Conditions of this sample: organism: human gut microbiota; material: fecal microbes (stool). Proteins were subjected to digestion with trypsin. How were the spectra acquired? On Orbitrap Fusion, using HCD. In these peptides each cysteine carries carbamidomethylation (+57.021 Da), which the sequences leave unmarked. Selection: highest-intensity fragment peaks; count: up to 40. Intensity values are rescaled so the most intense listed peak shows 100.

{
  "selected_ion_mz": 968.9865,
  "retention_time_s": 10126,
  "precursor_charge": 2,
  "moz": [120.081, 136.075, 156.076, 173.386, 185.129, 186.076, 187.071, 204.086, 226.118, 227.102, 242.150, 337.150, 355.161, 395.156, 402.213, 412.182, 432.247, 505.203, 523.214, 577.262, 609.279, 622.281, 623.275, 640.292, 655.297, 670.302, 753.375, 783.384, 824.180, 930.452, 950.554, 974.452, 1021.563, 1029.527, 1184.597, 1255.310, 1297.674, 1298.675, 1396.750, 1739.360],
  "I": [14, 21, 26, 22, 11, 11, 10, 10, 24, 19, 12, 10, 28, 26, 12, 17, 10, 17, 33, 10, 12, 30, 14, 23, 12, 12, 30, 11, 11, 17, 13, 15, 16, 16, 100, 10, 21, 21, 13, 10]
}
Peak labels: 1184.597 -> y10, 523.214 -> b5-H2O, 753.375 -> b7, 622.281 -> b6-H2O, 355.161 -> int. PEQ, 156.076 -> y1, 395.156 -> b4-H2O, 640.292 -> b6, 1298.675 -> y11 iso1, 1297.674 -> y11, 227.102 -> int. PE, 412.182 -> int. GPEQ, 974.452 -> y8, 120.081 -> F immonium, 1396.750 -> y12, 402.213 -> y3, 670.302 -> int. PINSEE, 337.150 -> int. PEQ-H2O, 187.071 -> b2
Proposed peptide: EGPEQVIPINSEELFVH - 90%
Formula: C87H133N21O29; Monoisotopic mass: 1935.9578 Da; Mass error: +0.3 ppm; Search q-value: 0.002; Observed mass: 1935.958 Da; Order not fixed by the main ion series: E1-G2, P3-Q5, P8-I9, N10-L14, F15-V16